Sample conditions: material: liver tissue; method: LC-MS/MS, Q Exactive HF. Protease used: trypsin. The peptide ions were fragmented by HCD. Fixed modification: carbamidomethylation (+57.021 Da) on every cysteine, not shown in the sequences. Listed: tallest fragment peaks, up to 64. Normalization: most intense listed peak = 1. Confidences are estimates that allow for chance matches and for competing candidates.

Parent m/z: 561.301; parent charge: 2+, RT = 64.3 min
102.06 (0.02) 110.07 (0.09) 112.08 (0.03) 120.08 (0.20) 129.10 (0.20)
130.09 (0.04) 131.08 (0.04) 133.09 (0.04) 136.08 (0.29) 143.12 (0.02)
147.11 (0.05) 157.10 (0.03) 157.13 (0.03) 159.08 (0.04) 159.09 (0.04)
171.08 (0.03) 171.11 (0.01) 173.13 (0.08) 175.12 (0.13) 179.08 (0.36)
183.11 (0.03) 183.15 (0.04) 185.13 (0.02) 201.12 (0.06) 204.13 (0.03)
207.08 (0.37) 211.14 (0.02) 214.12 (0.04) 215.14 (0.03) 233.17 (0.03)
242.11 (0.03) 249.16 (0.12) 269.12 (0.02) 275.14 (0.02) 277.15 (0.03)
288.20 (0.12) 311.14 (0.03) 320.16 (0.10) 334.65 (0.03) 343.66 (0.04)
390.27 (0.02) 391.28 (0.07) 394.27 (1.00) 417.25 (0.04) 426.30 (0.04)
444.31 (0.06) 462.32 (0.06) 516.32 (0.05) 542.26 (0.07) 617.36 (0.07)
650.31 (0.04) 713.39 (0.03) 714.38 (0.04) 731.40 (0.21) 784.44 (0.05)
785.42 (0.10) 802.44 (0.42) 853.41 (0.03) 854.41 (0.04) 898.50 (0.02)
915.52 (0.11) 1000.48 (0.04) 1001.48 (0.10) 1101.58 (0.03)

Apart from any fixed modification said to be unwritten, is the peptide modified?
Yes. Modification list: carbamylation on the N-terminus.

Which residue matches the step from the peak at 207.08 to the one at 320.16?
The two peaks differ by 113.08; this matches leucine or isoleucine (L/I), residue mass 113.08.

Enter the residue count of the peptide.
The peptide has 9 residues.

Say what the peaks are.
{"y1": 175.12, "y2": 288.20, "y4": 516.32, "y5": 617.36, "y6": 731.40, "y7": 802.44, "y8": 915.52, "b1": 207.08, "b2": 320.16, "y6-H2O": 713.39, "y6-NH3": 714.38, "y7-H2O": 784.44, "y7-NH3": 785.42, "y8-NH3": 898.50, "a1": 179.08, "int. IA-CO": 157.13, "int. TV-CO": 173.13, "int. TV-H2O": 183.11, "int. IA": 185.13, "int. TV": 201.12, "immonium E": 102.06, "immonium Y": 136.08}

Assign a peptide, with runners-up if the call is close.
(+43.01)-YIANTVELR
Certainty: almost certain, 99%

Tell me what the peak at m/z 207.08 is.
m/z 207.08 is assigned as b1, that is, the first residue (Y), charge 1+.

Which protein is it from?
Dolichyl-diphosphooligosaccharide--protein glycosyltransferase subunit 2 (RPN2, P04844), residues 358 to 366.